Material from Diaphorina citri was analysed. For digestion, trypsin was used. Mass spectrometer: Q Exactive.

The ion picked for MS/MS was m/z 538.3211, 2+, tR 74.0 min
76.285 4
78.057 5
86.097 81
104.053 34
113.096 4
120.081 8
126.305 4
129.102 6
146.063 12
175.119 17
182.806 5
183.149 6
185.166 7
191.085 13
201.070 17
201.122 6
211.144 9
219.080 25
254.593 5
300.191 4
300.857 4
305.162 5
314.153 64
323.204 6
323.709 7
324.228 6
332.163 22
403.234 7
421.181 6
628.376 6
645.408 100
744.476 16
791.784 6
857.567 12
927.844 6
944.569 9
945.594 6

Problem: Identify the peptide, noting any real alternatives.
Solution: MSLVPLLFR
Confidence: very strong

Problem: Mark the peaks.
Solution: 86.10 -> L/I immonium, 104.05 -> M immonium, 120.08 -> F immonium, 175.12 -> y1, 183.15 -> internal PL-CO, 191.09 -> a2, 201.07 -> b2-H2O, 201.12 -> internal SL, 211.14 -> internal PL, 219.08 -> b2, 300.19 -> internal SLV, 305.16 -> y2-NH3, 314.15 -> b3-H2O, 323.20 -> y5++, 324.23 -> internal PLL, 332.16 -> b3, 628.38 -> y5-NH3, 645.41 -> y5, 744.48 -> y6, 857.57 -> y7

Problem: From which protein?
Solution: Protein lethal(2)essential for life-like isoform X1 (LOC103510703, A0A1S4EDL2), residues 12 to 20.

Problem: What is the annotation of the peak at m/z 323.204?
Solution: It is y5++ at m/z 323.204: the last 5 residues (PLLFR), charge 2+.

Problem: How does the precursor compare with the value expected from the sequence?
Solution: m/z (calc) = 538.3203; error = +1.6 ppm.

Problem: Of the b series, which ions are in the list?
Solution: b2 and b3.